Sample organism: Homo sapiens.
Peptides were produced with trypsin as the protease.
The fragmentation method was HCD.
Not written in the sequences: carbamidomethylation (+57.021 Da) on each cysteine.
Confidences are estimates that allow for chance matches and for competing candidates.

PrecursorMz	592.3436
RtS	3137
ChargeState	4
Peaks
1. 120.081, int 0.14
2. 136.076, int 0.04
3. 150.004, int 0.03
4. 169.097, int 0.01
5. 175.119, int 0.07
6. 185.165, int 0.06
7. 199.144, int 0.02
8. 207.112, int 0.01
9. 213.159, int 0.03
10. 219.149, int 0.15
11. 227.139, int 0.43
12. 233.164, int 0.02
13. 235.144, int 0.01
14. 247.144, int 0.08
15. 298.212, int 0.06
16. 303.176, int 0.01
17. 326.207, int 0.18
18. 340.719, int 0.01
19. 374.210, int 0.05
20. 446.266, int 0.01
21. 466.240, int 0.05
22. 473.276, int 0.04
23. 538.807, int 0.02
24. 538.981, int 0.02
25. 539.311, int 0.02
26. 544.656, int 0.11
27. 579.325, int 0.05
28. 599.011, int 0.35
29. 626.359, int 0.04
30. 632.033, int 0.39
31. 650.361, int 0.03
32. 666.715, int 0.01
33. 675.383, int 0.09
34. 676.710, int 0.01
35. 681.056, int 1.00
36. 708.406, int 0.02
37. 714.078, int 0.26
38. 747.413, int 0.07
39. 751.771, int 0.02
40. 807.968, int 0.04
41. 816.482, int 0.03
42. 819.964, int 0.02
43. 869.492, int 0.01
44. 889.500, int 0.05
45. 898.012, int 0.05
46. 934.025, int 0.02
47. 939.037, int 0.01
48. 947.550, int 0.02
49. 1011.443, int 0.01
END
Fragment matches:
175.119	y1
340.719	y5^2+
446.266	y7^2+
538.807	y9^2+
816.482	y14^2+
544.656	y14^3+
898.012	y15^2+
599.011	y15^3+
947.550	y16^2+
632.033	y16^3+
681.056	y17^3+
714.078	y18^3+
751.771	y19^3+
227.139	b2
326.207	b3
473.276	b4
807.968	y14-NH3^2+
889.500	y15-NH3^2+
939.037	y16-NH3^2+
199.144	a2
298.212	a3
185.165	int(LV-CO)
213.159	int(LV)
219.149	int(VF-CO)
247.144	int(VF)
120.081	Imm-F
136.076	Imm-Y
539.311	y9^2+ iso1
Interpretation: (+42.01)-ALVFVYGTLKRGQPNHRVLR
Confidence: 99%
Mods: acetylation on the N-terminus | Elemental formula: C108H176N34O26 | Calculated mass: 2365.3495 Da | Error: -1.8 ppm | Explained intensity: 86% | Bonds covered: 10 of 19 | Protein match: Gamma-glutamylaminecyclotransferase (GGACT, Q9BVM4) | Residues: 2-21 | Organism: Homo sapiens | Observed mass: 2365.345 Da